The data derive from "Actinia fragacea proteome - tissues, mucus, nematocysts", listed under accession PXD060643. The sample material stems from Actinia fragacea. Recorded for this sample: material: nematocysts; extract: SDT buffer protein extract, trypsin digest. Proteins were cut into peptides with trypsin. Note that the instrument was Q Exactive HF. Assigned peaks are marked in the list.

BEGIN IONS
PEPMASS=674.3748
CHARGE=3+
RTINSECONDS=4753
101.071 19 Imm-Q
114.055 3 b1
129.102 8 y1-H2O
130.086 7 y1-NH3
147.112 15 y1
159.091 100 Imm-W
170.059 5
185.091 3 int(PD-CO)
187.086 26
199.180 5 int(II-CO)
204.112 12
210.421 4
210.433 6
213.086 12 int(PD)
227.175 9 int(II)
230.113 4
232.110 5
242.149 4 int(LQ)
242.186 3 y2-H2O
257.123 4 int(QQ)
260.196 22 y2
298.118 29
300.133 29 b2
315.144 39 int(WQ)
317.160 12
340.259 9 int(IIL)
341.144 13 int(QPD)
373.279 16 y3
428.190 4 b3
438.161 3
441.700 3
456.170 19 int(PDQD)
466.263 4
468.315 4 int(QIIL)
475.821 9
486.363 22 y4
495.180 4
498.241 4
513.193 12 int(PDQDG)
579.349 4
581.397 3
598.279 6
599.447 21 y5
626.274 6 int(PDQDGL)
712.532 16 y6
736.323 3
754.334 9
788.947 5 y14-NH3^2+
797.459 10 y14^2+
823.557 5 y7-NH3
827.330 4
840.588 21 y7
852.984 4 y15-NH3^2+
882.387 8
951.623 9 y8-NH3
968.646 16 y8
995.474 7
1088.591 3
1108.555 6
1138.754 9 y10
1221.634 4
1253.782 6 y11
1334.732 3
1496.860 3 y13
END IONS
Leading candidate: (ac)-AWQPDQDGLQQIILLLK - 0.99
Mods: acetylation on the N-terminus
Molecular formula: C93H149N23O27
Theoretical neutral mass: 2020.0993 Da
Explained intensity: 73%
Cleavages seen: 14 of 16
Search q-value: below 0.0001
Source protein: Transportin-1-like (LOC116300679, A0A6P8IFD4)
Protein positions: 2-18
Precursor neutral mass: 2020.103 Da
Stretches of unproven order: D5-Q6, G8-L9